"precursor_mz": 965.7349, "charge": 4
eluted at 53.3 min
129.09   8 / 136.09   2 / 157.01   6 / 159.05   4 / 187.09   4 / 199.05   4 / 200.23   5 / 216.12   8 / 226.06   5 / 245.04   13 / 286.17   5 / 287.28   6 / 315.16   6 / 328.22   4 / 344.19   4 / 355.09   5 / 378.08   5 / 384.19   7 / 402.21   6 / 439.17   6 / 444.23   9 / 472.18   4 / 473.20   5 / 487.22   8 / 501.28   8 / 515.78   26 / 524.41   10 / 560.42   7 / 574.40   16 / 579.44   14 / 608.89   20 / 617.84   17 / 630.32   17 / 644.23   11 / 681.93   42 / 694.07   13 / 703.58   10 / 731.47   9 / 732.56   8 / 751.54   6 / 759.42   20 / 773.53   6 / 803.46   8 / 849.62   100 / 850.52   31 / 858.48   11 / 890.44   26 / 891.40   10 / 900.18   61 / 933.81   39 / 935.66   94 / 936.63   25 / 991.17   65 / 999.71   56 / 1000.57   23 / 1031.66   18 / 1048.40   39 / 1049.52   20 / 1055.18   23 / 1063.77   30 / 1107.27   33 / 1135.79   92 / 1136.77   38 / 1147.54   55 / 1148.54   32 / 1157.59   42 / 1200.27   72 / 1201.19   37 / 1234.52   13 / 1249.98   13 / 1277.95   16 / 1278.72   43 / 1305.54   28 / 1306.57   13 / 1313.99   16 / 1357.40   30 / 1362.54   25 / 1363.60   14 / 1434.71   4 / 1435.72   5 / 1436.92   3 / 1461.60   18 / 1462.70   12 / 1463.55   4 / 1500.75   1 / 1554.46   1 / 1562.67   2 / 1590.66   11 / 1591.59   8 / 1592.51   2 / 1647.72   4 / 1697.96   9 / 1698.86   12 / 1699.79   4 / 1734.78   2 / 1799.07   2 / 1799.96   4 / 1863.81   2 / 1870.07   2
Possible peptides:
- RGSSLEEMTGVSAGVEGSQQATPTLSAAPAGEAGTRLTGK (99%)
Modified residues: none | Chemical formula: C158H267N49O61S | Calculated monoisotopic mass: 3858.9018 Da | Precursor error: +2.3 ppm | Explained intensity: 69% | Organism: Mus musculus | Precursor neutral mass: 3858.910 Da | Order not fixed by the main ion series: R1-L5, P23-L25, S26-A28, P29-E32, A33-K40
Fragment assignments: {"187.09": "y2-17", "402.21": "y8^2+", "473.20": "a5", "501.28": "b5", "515.78": "b10-18^2+", "574.40": "y5 or b11^2+", "579.44": "y12^2+", "608.89": "b12-18^2+", "617.84": "b12^2+", "630.32": "b6", "681.93": "b14^2+", "694.07": "y15^2+", "731.47": "b15^2+", "759.42": "b7", "803.46": "y8", "849.62": "y18^2+", "890.44": "b8", "891.40": "b8 M+1", "900.18": "y19^2+", "935.66": "y20^2+", "999.71": "y21^2+", "1031.66": "b21^2+", "1048.40": "b10", "1049.52": "b10 M+1", "1063.77": "y22^2+", "1107.27": "y23^2+", "1135.79": "y24^2+", "1147.54": "b11", "1148.54": "b11 M+1", "1157.59": "y12", "1200.27": "y25^2+", "1234.52": "b12", "1249.98": "y26^2+", "1277.95": "y27^2+", "1305.54": "b13", "1306.57": "b13 M+1", "1313.99": "y28^2+", "1357.40": "y29^2+", "1362.54": "b14", "1363.60": "b14 M+1", "1435.72": "y31^2+", "1461.60": "b15", "1462.70": "b15 M+1", "1590.66": "b16", "1591.59": "b16 M+1", "1647.72": "b17", "1697.96": "y18", "1734.78": "b18", "1870.07": "y20"}

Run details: The sample was obtained from Mus musculus. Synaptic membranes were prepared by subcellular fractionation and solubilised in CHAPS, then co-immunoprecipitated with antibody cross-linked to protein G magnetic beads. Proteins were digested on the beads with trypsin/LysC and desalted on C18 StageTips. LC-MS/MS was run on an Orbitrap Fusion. Sample details: strain: Swiss; material: brain synaptic membrane fraction; time: postnatal day 15; extract: co-immunoprecipitation, on-bead tryptic digest. The proteins were cleaved with trypsin. The fragmentation method was HCD, and the measurements were made on Orbitrap Fusion. MS2 resolution: low (0.5 m/z tolerance).